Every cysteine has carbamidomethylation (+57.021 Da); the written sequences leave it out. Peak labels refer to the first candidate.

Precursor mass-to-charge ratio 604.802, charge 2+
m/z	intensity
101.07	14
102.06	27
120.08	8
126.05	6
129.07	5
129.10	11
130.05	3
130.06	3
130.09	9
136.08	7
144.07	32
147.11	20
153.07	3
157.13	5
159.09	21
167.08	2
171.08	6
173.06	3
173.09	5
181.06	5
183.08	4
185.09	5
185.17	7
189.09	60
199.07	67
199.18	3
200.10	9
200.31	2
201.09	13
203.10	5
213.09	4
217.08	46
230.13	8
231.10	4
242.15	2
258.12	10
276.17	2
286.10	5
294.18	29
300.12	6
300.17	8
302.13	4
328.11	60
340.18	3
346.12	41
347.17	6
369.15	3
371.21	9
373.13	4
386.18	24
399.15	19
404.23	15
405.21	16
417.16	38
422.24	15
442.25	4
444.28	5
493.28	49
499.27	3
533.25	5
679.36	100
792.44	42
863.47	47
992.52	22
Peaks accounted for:
147.11  y1
294.18  y2
422.24  y3
493.28  y4
679.36  y5
340.18  y5^2+
792.44  y6
863.47  y7
992.52  y8
217.08  b2
346.12  b3
417.16  b4
129.10  y1-18
130.09  y1-17
276.17  y2-18
404.23  y3-18
405.21  y3-17
199.07  b2-18
328.11  b3-18
399.15  b4-18
189.09  a2
173.09  int. EA-28
183.08  int. EA-18
200.10  int. AQ
201.09  int. EA
203.10  int. TE-28
213.09  int. TE-18
230.13  int. WA-28
231.10  int. TE
258.12  int. WA
300.17  int. IW
302.13  int. TEA
347.17  int. AQF
371.21  int. AIW
386.18  int. WAQ
499.27  int. IWAQ
533.25  int. WAQF
101.07  Q immonium
102.06  E immonium
120.08  F immonium
159.09  W immonium
Peptide: DTEAIWAQFK
Confidence: 99%
Could also be: nothing close
Theoretical neutral mass: 1207.5873 Da
Bond coverage: 8 of 9
Protein: Vitellogenin 2 (vtg2, Q1MTC4)
Organism: Danio rerio
Observed mass: 1207.589 Da

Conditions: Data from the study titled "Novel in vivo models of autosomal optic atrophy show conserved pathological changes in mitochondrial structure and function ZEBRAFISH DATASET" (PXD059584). Source species: Danio rerio. Conditions of this sample: material: larval heads. Protease used: trypsin. Measured on Q Exactive. Fragment m/z values are singly charged equivalents where a charge could be assigned, and as recorded otherwise.